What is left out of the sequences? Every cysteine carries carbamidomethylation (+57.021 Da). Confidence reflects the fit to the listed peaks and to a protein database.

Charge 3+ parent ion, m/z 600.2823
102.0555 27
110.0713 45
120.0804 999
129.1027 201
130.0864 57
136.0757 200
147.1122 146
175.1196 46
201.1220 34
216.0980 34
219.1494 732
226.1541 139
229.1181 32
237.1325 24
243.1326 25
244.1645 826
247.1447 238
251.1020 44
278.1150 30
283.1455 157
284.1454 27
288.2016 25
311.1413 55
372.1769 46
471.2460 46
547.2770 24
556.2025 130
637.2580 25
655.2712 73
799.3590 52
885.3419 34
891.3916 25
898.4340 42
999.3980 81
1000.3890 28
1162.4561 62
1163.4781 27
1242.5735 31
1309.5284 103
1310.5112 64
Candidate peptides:
#1 FVFYNTEVHDTSDPK (confidence 0.99)
Modified residues: none
Calculated monoisotopic mass: 1797.8210 Da
Share of listed intensity explained: 81%
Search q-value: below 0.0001
Protein: DnaJ protein ERDJ3A (ERDJ3A, Q9SR96)
Organism: Arabidopsis thaliana
Neutral mass: 1797.825 Da
Residues the ladder does not order: F1-V2, F3-Y4, N5-E7, H9-D10, T11-D13
Peak annotations: y1 = 147.1122; y2 = 244.1645; y5 = 547.2770; y7 = 799.3590; y8 = 898.4340; y11 = 1242.5735; b2 = 247.1447; y1-H2O = 129.1027; y1-NH3 = 130.0864; y2-H2O = 226.1541; a2 = 219.1494; internal-EV-CO = 201.1220; internal-NT = 216.0980; internal-EV = 229.1181; internal-YN = 278.1150; internal-FY-CO = 283.1455; internal-FY = 311.1413; E immonium = 102.0555; H immonium = 110.0713; F immonium = 120.0804; Y immonium = 136.0757

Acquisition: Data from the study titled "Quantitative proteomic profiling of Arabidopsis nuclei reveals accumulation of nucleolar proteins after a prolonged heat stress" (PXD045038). The sample comes from Arabidopsis thaliana. Percoll-gradient nuclei isolation from seedlings; nuclear proteins stacked in SDS-PAGE gel, in-gel trypsin digestion; nanoAcquity nanoLC coupled to Q Exactive Plus, data-dependent acquisition, label-free XIC quantification (Proline). Sample details: strain: Col-0; material: seedling nuclei; time: 15-day-old seedlings; medium: MS medium with 1% sucrose; extract: nuclear protein extract. The digestion used trypsin. These spectra were measured on Q Exactive Plus.